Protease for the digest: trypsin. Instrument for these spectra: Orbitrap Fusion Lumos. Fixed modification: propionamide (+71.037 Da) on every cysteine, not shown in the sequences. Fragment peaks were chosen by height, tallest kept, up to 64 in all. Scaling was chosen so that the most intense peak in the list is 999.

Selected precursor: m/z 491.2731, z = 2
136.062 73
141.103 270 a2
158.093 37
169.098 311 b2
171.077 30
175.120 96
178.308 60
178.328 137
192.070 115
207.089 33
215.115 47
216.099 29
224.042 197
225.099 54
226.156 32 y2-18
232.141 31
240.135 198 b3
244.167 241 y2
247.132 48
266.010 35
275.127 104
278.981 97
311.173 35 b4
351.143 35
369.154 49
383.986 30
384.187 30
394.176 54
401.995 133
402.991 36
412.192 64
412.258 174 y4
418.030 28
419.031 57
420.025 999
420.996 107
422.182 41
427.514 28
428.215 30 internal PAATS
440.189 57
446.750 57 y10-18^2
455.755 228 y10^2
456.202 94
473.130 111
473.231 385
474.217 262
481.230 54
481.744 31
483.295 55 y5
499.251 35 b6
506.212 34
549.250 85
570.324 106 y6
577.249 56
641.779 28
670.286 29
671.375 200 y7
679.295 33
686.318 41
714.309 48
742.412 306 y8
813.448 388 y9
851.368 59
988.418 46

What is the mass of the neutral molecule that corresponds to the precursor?
Using (m/z − 1.00728) × 2, the mass is 980.532 Da.

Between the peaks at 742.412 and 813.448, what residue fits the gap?
Measured gap 71.036 versus residue mass 71.037: a match to alanine (A).

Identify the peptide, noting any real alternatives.
APAATSAPAPK - 0.99

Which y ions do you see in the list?
y2, y4, y5, y6, y7, y8, y9 and y10.

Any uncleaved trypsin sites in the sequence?
No missed cleavages.